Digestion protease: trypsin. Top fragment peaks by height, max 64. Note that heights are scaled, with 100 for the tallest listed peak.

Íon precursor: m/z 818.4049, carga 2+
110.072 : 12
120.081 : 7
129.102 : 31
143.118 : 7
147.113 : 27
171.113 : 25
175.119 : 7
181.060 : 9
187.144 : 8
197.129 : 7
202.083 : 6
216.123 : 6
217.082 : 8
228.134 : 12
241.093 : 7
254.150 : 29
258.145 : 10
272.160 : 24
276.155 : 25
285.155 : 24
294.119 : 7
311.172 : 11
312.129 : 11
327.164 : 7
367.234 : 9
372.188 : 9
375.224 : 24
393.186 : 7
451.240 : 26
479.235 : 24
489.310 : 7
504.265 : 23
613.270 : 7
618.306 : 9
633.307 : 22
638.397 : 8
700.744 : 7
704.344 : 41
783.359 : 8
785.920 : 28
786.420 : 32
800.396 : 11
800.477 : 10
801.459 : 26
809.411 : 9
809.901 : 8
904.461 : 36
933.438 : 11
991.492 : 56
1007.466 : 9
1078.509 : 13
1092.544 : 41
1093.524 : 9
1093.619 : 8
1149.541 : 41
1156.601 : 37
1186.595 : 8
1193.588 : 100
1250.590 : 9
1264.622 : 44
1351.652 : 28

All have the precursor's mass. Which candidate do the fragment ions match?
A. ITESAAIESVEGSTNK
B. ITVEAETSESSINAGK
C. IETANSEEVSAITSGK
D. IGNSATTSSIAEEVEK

Candidate D.

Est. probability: 99%
Fragment ions: y1 at 147.11, y2 at 276.16, y3 at 375.22, y4 at 504.27, y5 at 633.31, y6 at 704.34, y8 at 904.46, y9 at 991.49, y10 at 1092.54, y11 at 1193.59, y12 at 1264.62, y13 at 1351.65, b2 at 171.11, b3 at 285.16, b4 at 372.19, y1-H2O at 129.10, y2-H2O at 258.15, y7-NH3 at 800.40, a2 at 143.12, p-NH3^2 at 809.90, internal NS at 202.08, internal SIA-H2O at 254.15, internal SIA at 272.16